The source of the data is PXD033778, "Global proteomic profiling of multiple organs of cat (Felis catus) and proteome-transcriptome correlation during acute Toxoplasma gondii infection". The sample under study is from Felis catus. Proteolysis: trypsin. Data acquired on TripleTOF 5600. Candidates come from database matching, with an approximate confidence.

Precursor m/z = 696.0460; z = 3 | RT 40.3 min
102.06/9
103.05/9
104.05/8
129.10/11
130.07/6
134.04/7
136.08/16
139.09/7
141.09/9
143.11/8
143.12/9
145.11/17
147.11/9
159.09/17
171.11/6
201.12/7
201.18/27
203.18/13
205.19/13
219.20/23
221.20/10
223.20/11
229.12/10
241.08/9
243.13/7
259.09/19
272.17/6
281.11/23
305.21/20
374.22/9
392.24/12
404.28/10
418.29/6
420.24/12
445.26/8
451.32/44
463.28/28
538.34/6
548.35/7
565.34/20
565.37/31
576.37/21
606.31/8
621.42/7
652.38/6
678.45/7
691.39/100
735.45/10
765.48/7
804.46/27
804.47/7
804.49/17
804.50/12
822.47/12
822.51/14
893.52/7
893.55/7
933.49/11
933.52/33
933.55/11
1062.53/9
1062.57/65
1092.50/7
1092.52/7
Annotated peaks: y(1) = 451.32 | y(2) = 565.37 | y(3) = 678.45 | y(4) = 735.45 | y(5) = 822.51 | y(6) = 893.55 | b(1) = 392.24 | b(2) = 463.28 | b(3) = 576.37 | b(4) = 691.39 | b(5) = 804.47 | b(6) = 933.52 | b(7) = 1062.57 | y(5)-H2O = 804.49 | b(2)-H2O = 445.26 | internal GL-CO = 143.12 | internal GL = 171.11 | internal ID-CO = 201.12 | internal ID = 229.12 | internal EE-H2O = 241.08 | internal LE = 243.13 | internal EE = 259.09 | Imm-E = 102.06 | Imm-M = 104.05 | cleaved tag = 305.21
Peptide candidates:
1. (+304.21)-SAIDLEEMASGLNK(+304.21)	99%
Modified residues: an iTRAQ 8-plex tag on the N-terminus and an iTRAQ 8-plex tag on K14
Molecular formula: C75[13C]14H152N22[15N]2O30S
Calculated monoisotopic mass: 2085.1237 Da
Intensity explained: 53%
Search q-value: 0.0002
Organism: Felis catus
Neutral mass: 2085.116 Da